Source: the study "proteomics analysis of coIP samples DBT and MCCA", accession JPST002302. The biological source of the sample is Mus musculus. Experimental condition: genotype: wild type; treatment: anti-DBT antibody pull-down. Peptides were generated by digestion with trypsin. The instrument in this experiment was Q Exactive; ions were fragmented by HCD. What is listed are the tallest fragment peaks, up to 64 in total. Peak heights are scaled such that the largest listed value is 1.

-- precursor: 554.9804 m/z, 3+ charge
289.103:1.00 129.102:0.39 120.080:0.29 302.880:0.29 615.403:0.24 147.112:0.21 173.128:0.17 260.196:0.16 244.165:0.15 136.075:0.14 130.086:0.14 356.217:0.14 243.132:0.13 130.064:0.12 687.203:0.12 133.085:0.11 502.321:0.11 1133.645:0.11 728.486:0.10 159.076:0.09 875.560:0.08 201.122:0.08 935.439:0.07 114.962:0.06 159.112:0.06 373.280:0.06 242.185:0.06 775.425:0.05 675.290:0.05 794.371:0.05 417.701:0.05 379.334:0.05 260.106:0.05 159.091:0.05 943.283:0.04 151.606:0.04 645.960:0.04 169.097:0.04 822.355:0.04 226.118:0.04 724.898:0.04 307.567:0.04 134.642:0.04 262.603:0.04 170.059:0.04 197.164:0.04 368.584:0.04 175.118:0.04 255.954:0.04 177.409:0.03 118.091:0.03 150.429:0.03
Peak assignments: 147.112: y1, 260.196: y2, 373.280: y3, 502.321: y4, 615.403: y5, 728.486: y6, 875.560: y7, 1133.645: y9, 775.425: y13++, 201.122: b2, 935.439: b8, 129.102: y1-H2O, 130.086: y1-NH3, 242.185: y2-H2O, 173.128: a2, 356.217: internal-ILE, 120.080: imm(F)
Assignment: LSSNKEEFILEILK (confidence 99%)
Modifications: none
Precursor mass error: -2.8 ppm
Share of listed intensity explained: 43%
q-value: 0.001
Protein's organism: Mus musculus
Observed mass: 1661.919 Da